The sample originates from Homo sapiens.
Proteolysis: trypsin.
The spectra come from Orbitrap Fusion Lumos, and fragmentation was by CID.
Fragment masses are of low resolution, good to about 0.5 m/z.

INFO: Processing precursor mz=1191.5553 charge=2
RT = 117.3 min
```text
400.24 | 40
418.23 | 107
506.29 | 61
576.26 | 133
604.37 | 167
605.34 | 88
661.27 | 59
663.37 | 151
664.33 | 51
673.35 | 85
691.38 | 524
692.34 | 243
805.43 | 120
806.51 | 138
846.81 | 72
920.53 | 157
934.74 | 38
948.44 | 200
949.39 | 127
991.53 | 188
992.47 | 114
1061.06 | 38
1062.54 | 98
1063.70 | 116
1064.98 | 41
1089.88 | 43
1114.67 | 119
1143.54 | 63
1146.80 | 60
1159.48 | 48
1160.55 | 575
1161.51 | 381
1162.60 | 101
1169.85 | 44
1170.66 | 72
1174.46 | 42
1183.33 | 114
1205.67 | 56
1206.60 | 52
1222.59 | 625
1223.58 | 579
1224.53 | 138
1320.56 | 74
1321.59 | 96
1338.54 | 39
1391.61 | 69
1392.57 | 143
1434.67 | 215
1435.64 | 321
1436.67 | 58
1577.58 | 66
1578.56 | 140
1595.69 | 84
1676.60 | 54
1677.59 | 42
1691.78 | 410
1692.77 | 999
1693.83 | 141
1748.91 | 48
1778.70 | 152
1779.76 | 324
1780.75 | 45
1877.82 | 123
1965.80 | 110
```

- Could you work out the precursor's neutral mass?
  The neutral mass is 2381.096 Da, from (m/z − 1.00728) × 2.

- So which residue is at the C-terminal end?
  That is arginine (R).

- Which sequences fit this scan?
  [TMT6plex]-TSWSPC[Carbamidomethyl]PDC[Carbamidomethyl]AGEVAEFLAR - 0.99

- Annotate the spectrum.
  400.24: b(2)-H2O; 418.23: b(2); 506.29: y(4); 576.26: a(3); 604.37: b(3); 605.34: b(3) isotope; 663.37: a(4); 673.35: b(4)-H2O; 691.38: b(4); 692.34: b(4) isotope; 805.43: y(7); 920.53: a(6); 948.44: b(6); 949.39: b(6) isotope; 991.53: y(9); 992.47: y(9) isotope; 1062.54: y(10); 1143.54: b(8)-NH3; 1160.55: b(8); 1161.51: b(8) isotope; 1183.33: precursor-NH3 2+; 1205.67: y(11)-NH3; 1206.60: y(11)-NH3 isotope; 1222.59: y(11); 1223.58: y(11) isotope; 1391.61: b(10); 1434.67: y(13); 1676.60: b(13); 1677.59: b(13) isotope; 1691.78: y(15); 1778.70: y(16)

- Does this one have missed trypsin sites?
  The peptide contains none.

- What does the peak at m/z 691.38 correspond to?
  That's b(4) at m/z 691.38, in other words the first 4 residues (TSWS), charge 1+.

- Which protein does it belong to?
  DNA dC->dU-editing enzyme APOBEC-3C (APOBEC3C, Q9NRW3), residues 92 to 110.

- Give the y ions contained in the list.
  y4, y7, y9, y10, y11, y13, y15 and y16.